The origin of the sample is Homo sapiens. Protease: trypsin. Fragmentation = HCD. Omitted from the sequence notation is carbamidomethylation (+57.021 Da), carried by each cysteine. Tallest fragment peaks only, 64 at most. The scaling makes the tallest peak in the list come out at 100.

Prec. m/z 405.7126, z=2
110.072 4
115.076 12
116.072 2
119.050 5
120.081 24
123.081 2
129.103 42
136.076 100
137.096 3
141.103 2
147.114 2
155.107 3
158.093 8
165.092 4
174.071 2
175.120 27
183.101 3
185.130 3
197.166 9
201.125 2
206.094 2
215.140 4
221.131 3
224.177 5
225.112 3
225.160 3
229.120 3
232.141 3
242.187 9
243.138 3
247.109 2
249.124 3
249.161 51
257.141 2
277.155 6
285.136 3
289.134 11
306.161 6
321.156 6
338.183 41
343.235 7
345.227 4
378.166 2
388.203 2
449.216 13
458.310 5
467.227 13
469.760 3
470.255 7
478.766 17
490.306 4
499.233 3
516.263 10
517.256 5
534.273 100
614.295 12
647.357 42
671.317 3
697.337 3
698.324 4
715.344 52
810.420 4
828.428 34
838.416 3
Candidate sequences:
- YLEVMR | likely
- YIEVMR | long shot
These differ only by I and L, which have the same mass.
Fragment assignments, taking the likeliest candidate: 534.273 y4, 136.076 imm. Y, 249.161 a2, 647.357 y5, 175.120 y1, 289.134 y2-NH3, 516.263 y4-H2O, 158.093 y1-NH3, 277.155 b2, 306.161 y2, 810.420 prec, 229.120 int. EV, 388.203 y3-NH3, 201.125 int. EV-CO